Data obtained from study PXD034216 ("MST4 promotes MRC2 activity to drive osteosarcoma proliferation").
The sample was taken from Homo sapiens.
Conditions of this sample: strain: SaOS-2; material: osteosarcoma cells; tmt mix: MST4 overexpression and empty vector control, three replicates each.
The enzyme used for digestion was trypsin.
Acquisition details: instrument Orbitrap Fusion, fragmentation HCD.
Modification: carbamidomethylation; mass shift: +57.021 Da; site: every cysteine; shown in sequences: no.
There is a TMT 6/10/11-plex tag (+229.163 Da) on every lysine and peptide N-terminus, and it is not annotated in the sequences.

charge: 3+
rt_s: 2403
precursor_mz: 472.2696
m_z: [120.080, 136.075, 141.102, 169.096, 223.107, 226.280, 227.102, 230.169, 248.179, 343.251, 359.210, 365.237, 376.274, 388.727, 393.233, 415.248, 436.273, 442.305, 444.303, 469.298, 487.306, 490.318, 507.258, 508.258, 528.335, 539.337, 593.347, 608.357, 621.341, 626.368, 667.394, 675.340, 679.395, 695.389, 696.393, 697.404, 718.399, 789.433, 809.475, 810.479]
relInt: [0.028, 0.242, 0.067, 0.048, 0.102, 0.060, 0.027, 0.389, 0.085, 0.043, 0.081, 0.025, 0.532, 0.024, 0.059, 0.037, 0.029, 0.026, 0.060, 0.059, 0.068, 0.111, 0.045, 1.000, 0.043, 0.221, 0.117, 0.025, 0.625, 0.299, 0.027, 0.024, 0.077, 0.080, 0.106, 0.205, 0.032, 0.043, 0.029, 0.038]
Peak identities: 508.258 (b2) | 621.341 (b3) | 376.274 (y1) | 230.169 (whole tag) | 626.368 (y3) | 136.075 (Imm-Y) | 539.337 (y2) | 697.404 (y4) | 593.347 (a3) | 679.395 (y4-H2O) | 141.102 (internal PA-CO) | 393.233 (b1) | 169.096 (internal PA) | 789.433 (b5) | 718.399 (b4) | 365.237 (a1) | 608.357 (y3-H2O) | 388.727 (y5-H2O^2)
Sequence: YDLPASYK (confident, 99%)
PTMs: only the fixed ones; Chemical formula: C61[13C]8H105N11[15N]2O18; Calculated mass: 1413.7910 Da; Error: -2.8 ppm; Matched intensity: 77%; Bonds covered: 7 of 7; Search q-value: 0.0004; Protein: rRNA N(6)-adenosine-methyltransferase METTL5 (METTL5, Q9NRN9); Residues: 184-191; Species: Homo sapiens